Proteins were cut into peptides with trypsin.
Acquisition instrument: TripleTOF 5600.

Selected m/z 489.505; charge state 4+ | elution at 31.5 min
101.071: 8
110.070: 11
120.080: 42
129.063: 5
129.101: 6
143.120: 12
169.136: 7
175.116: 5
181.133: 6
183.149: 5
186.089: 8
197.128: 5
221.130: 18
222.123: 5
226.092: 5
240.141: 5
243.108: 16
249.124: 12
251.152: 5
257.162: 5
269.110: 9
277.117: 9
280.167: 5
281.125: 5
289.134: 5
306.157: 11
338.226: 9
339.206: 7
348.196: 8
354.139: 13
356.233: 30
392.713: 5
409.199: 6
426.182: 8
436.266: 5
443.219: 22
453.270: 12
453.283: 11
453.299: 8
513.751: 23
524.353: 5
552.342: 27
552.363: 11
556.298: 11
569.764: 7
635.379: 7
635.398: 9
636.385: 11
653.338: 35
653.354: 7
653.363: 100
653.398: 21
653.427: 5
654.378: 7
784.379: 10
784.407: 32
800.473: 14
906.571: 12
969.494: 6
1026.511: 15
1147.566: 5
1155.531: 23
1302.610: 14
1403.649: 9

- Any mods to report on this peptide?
  The answer is no.

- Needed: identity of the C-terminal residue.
  It is arginine (R).

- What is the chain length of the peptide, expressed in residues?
  17 residues long.

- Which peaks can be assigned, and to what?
  175.116 [y1 +R]; 306.157 [y2 +M]; 443.219 [y3 +H]; 556.298 [y4 +I]; 653.354 [y5 +P]; 784.407 [y6 +M]; 969.494 [y8 +GQ]; 1026.511 [y9 +G]; 513.751 [y9(2+)]; 1155.531 [y10 +E]; 1302.610 [y11 +F]; 1403.649 [y12 +T]; 257.162 [b2 +KQ]; 356.233 [b3 +V]; 453.283 [b4 +P]; 552.342 [b5 +V]; 653.398 [b6 +T]; 800.473 [b7 +F]; 289.134 [y2-17]; 569.764 [y10-17(2+)]; 120.080 [b2-18(2+)]; 339.206 [b3-17]; 635.379 [b6-18]; 524.353 [a5]; 186.089 [int(GQ)]; 197.128 [int(VP)]; 221.130 [int(TF-28)]; 243.108 [int(GGQ)]; 249.124 [int(TF)]; 251.152 [int(IH)]; 277.117 [int(FE)]; 101.071 [immonium Q]; 110.070 [immonium H]

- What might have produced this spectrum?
  KQVPVTFEGGQMPIHMR, 99%

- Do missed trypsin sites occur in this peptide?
  The sequence shows 1: after K1.

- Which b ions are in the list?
  b2, b3, b4, b5, b6 and b7.

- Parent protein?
  Large ribosomal subunit protein uL15 (rplO, P9WHD7, Mycobacterium tuberculosis), residues 43 to 59.